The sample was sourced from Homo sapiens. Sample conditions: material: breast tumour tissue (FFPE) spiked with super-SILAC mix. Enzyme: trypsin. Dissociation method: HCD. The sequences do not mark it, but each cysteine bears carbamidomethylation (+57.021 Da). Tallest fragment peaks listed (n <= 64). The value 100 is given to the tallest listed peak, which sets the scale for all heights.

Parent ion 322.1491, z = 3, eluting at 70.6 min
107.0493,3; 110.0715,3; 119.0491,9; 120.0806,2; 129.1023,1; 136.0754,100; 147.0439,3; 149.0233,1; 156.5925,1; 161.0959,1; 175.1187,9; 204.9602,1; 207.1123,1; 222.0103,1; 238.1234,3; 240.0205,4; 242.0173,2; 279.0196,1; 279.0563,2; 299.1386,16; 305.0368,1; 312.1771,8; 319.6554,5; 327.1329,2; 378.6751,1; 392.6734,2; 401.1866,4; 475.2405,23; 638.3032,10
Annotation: immonium H = 110.07 | immonium Y = 136.08 | y2(2+) = 156.59 | y1 = 175.12 | y3(2+) = 238.12 | a2 = 299.14 | y2 = 312.18 | y4(2+) = 319.66 | b2 = 327.13 | y5-17(2+) = 392.67 | y5(2+) = 401.19 | y3 = 475.24 | y4 = 638.30
Assignment: YYYYHR [0.98]
Molecular formula: C48H57N11O11 | Monoisotopic mass: 963.4239 Da | Mass error: +1.6 ppm